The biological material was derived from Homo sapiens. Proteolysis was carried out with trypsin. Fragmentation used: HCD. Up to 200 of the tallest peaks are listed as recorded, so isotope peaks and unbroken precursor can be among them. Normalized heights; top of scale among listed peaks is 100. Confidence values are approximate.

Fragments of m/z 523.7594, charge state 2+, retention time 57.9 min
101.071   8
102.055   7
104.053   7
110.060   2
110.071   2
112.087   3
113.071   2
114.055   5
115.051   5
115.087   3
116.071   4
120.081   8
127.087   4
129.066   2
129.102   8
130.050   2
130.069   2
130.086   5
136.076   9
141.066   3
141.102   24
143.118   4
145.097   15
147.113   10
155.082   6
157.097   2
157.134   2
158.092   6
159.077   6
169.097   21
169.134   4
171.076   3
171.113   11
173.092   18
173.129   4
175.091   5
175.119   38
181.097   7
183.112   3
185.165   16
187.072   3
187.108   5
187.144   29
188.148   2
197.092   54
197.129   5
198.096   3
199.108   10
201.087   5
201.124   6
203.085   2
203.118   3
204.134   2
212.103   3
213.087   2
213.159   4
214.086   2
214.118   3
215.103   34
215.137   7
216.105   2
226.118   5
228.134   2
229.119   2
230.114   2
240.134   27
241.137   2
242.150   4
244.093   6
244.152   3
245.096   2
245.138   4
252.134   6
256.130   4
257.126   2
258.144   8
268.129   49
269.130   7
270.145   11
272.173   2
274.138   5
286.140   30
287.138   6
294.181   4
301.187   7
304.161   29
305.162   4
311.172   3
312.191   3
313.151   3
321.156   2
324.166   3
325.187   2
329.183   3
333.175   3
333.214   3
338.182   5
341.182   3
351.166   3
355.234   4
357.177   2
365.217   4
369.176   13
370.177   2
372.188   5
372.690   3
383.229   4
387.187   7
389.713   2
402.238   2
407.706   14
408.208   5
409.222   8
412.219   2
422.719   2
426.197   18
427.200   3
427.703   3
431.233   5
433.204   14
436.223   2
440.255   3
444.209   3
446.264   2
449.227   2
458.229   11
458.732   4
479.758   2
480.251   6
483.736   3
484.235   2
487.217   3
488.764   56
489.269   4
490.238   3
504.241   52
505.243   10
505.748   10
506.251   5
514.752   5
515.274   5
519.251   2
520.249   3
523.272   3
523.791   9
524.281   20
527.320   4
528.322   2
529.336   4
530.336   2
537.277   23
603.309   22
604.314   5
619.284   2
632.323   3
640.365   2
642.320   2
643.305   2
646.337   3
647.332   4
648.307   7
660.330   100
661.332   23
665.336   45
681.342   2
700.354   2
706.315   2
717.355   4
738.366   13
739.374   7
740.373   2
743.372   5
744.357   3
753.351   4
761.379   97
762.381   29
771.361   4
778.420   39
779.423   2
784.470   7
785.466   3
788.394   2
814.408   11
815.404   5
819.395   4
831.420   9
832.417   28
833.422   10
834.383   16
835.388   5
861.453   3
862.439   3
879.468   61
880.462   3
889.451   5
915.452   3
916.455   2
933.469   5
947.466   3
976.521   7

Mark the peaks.
102.06	immonium E
112.09	immonium R-NH3
114.06	b1
129.10	internal-GV-CO
141.07	internal-TG-H2O
143.12	internal-VA-CO
145.10	internal-TA-CO
155.08	internal-TA-H2O
157.10	internal-GV
158.09	y1-NH3
159.08	internal-TG
171.11	internal-VA
173.09	internal-TA
175.12	y1
187.11	a2
197.09	b2-H2O
198.10	b2-H2O 13C
201.09	internal-AE
212.10	internal-ATG-H2O
215.10	b2
216.11	b2 13C
228.13	internal-GVA
230.11	internal-ATG
256.13	internal-TAT-H2O
258.14	a3
268.13	b3-H2O
269.13	b3-H2O 13C
274.14	internal-TAT
286.14	b3
287.14	y2-NH3
304.16	y2
305.16	y2 13C
329.18	internal-ATGV
357.18	internal-GVAE
369.18	b4-H2O
370.18	b4-H2O 13C
372.19	y7-H2O 2+
372.69	y7-H2O 2+ 13C
387.19	b4
407.71	y8-H2O 2+
408.21	y8-H2O 2+ 13C
426.20	b5-H2O
427.20	b5-H2O 13C
433.20	y3
444.21	b5
458.23	y9-H2O 2+
458.73	y9-H2O 2+ 13C
487.22	y4-NH3
504.24	y4
505.24	y4 13C
506.25	y4 13C2
514.75	precursor-H2O 2+
603.31	y5
604.31	y5 13C
642.32	y6-H2O
643.31	y6-NH3
660.33	y6
661.33	y6 13C
743.37	y7-H2O
744.36	y7-NH3
761.38	y7
762.38	y7 13C
814.41	y8-H2O
815.40	y8-H2O 13C
832.42	y8
833.42	y8 13C
915.45	y9-H2O
916.46	y9-H2O 13C
933.47	y9

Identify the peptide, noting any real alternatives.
{"[Acetyl]-ATATGVAEER": "confident"}

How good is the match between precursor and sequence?
The calculated m/z is 523.7593, so the error is +0.2 ppm.

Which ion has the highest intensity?
m/z 660.330 corresponds to y6, i.e. the last 6 residues (GVAEER), charge 1+.

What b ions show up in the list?
b1, b2, b3, b4 and b5.